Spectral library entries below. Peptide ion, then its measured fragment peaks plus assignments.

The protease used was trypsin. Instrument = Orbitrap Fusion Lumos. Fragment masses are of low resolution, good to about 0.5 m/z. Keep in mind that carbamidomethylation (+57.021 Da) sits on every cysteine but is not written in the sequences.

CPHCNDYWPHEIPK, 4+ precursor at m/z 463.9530
101.92 100
110.04 489 "imm H"
112.11 156
115.07 42
116.05 142
119.14 53
126.11 105
127.11 367
128.39 45
129.12 269 "y1-H2O"
130.04 164
132.12 50
133.04 255 "a1"
136.09 388 "imm Y"
139.18 62
144.08 65
147.10 177 "y1"
153.08 43
155.01 46
158.11 62
159.11 1000 "imm W"
160.11 50
165.99 97
173.25 38
175.32 191
184.25 53
187.03 54
191.19 122
195.19 88
197.11 51
198.16 84 "b3(2+)"
199.12 47
207.14 170
209.22 43
211.17 56
213.02 40
219.16 45
223.17 552
224.19 116
226.18 163 "y2-H2O"
227.12 67
229.04 45
230.07 86 "a2"
235.08 548
236.19 43
239.04 48
240.20 342
241.08 90
242.31 70
244.10 541 "y2"
246.17 68
251.14 193
267.21 205
294.83 157
312.52 360 "y5(2+)"
317.18 281
330.11 165
360.67 309 "y6(2+)"
364.07 465
378.08 166
380.26 182
390.23 126
392.80 256 "b6(2+)"
445.18 100
447.17 153
451.84 102
455.26 196
477.11 382
487.36 282
509.63 102
527.18 214
535.93 137
549.57 134
553.25 76
585.43 161
588.28 683
606.30 85 "y5-NH3"
620.40 102
623.23 101 "y5"
624.23 183
641.26 104
659.40 937
660.35 287
668.96 89
675.59 99
716.03 54
720.39 556 "y6"
721.42 126 "y6+i"
748.87 90 "b11(2+)"
750.15 54
767.13 142 "b6-NH3"
772.43 168
784.27 73 "b6"
787.22 78
788.46 50
826.56 59
883.39 76
906.20 39
930.21 57
947.21 45 "b7"
Assignment confidence: very high